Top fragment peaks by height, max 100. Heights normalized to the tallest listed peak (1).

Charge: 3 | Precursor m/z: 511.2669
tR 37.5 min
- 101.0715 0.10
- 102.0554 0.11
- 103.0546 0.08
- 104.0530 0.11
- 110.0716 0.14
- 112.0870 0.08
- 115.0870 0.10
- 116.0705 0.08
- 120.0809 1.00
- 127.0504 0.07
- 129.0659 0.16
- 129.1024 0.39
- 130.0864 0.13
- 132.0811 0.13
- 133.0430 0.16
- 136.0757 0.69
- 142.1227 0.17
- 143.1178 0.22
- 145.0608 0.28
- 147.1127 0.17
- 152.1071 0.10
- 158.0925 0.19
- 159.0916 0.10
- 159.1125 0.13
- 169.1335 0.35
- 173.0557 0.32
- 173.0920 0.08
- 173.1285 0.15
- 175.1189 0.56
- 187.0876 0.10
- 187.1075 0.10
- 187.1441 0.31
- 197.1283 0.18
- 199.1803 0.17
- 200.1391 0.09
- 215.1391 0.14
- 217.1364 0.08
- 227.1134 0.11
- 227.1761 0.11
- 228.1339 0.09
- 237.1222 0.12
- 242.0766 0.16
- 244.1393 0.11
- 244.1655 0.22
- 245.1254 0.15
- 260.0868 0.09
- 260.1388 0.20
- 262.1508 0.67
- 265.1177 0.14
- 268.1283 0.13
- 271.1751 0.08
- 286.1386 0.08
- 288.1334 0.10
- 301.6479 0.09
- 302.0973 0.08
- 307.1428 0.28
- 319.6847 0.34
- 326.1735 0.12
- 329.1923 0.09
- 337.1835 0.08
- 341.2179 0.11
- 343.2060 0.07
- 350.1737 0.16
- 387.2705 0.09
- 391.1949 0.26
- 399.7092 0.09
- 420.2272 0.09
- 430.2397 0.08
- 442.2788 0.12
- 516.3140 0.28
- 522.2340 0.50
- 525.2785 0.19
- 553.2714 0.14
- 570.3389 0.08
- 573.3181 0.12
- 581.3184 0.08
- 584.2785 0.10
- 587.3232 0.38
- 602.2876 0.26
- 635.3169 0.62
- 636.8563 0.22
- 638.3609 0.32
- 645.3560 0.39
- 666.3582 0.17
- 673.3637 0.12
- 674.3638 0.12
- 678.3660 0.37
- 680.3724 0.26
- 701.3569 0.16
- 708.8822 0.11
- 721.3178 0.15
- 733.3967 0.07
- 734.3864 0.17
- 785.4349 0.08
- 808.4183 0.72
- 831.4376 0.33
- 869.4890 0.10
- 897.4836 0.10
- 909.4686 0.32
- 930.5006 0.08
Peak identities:
175.1189  y1
262.1508  y2
391.1949  y3
522.2340  y4
635.3169  y5
734.3864  y6
831.4376  y7
930.5006  y8
587.3232  y10^2
636.8563  y11^2
680.3724  y12^2
708.8822  y13^2
173.0557  b2
260.0868  b3
602.2876  b6
301.6479  b6^2
701.3569  b7
399.7092  b8^2
897.4836  b9
158.0925  y1-NH3
244.1393  y2-H2O
245.1254  y2-NH3
242.0766  b3-H2O
584.2785  b6-H2O
145.0608  a2
673.3637  a7
869.4890  a9
343.2060  int VSR
430.2397  int SVSR
442.2788  int VSRV
102.0554  Imm-E
104.0530  Imm-M
112.0870  Imm-R-NH3
Best candidate: N[Deamidated]GSVSRVPVLMESR (near certain, 99%)
Mods: deamidation on N1
Calculated monoisotopic mass: 1530.7824 Da
Precursor error: -2.3 ppm
Source protein: Sulfhydryl oxidase 1 (QSOX1, O00391)
Residues: 243-256
Organism: Homo sapiens
Order taken from the database: S5-R6

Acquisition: Species: Homo sapiens. Experimental condition: material: cell culture supernatant; extract: secreted protein fraction; treatment: interleukin 1-beta; method: data-dependent LC-MS/MS, Q Exactive, label-free. Proteolytic enzyme: trypsin. Fragmentation was carried out by HCD.